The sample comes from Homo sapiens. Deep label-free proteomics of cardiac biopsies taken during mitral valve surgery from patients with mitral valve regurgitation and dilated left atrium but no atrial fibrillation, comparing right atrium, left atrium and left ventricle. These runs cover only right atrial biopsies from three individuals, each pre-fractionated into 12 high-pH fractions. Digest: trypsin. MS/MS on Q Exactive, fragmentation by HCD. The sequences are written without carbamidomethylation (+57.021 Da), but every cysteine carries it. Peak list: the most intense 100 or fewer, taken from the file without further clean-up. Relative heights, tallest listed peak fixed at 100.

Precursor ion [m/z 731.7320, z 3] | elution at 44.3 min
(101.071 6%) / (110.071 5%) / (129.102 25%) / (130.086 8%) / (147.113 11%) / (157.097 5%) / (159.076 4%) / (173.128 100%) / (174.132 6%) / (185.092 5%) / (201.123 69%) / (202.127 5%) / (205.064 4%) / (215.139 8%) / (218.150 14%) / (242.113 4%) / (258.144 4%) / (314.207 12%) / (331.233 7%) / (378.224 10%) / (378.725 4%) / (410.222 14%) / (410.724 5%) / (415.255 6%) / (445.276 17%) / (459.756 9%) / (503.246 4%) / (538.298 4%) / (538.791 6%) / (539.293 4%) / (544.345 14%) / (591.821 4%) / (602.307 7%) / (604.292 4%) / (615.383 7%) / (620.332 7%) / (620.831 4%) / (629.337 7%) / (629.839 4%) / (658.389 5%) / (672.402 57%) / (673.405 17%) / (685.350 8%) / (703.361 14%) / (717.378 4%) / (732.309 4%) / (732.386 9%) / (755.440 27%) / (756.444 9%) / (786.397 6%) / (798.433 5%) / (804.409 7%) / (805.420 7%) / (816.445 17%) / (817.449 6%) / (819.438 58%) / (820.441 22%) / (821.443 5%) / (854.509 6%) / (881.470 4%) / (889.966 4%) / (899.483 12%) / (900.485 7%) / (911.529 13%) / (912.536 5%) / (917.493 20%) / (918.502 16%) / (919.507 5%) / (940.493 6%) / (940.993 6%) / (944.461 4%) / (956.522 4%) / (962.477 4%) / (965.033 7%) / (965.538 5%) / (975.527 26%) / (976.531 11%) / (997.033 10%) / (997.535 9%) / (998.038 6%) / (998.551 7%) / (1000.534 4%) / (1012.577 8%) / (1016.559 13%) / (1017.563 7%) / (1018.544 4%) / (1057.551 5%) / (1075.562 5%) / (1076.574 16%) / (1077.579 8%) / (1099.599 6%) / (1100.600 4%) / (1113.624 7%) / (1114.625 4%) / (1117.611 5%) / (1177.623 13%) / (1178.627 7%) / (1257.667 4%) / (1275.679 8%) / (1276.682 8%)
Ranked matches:
#1 TVLTGTKDTVTTGVM(ox)GAVNLAK | 99%
Mods: oxidation on M15 | Mass error: +0.9 ppm | Bond coverage: 17 of 21 | Species: Homo sapiens | Measured neutral mass: 2192.174 Da | Order not fixed by the main ion series: T1-V2, G5-D8
Peak labels: 129.102 y1-H2O, 130.086 y1-NH3, 147.113 y1, 157.097 int. GV, 159.076 int. TG, 173.128 a2, 174.132 a2 iso1, 201.123 b2, 202.127 b2 iso1, 205.064 int. M(ox)G, 215.139 int. LT, 218.150 y2, 258.144 int. TGV, 314.207 b3, 331.233 y3, 378.224 y8-CH4SO^2, 378.725 y8-CH4SO^2 iso1, 410.222 y8^2, 410.724 y8^2 iso1, 415.255 b4, 445.276 y4, 459.756 y9^2, 538.791 y11^2, 539.293 y11^2 iso1, 544.345 y5, 615.383 y6, 629.337 b13-H2O^2, 629.839 b13-H2O^2 iso1, 672.402 y7, 673.405 y7 iso1, 755.440 y8-CH4SO, 756.444 y8-CH4SO iso1, 798.433 b8-H2O, 816.445 b8, 817.449 b8 iso1, 819.438 y8, 820.441 y8 iso1, 821.443 y8 iso2, 854.509 y9-CH4SO, 889.966 y18^2, 899.483 b9-H2O, 900.485 b9-H2O iso1, 911.529 y10-CH4SO, 912.536 y10-CH4SO iso1, 917.493 b9, 918.502 b9 iso1, 919.507 b9 iso2, 940.493 y19^2, 940.993 y19^2 iso1, 965.033 y20-CH4SO^2, 965.538 y20-CH4SO^2 iso1, 975.527 y10, 976.531 y10 iso1, 997.033 y20^2, 997.535 y20^2 iso1, 998.038 y20^2 iso2, 1012.577 y11-CH4SO, 1016.559 b10, 1017.563 b10 iso1, 1076.574 y11, 1077.579 y11 iso1, 1099.599 b11-H2O, 1100.600 b11-H2O iso1, 1113.624 y12-CH4SO, 1114.625 y12-CH4SO iso1, 1117.611 b11, 1177.623 y12, 1178.627 y12 iso1, 1257.667 b13-H2O, 1275.679 b13, 1276.682 b13 iso1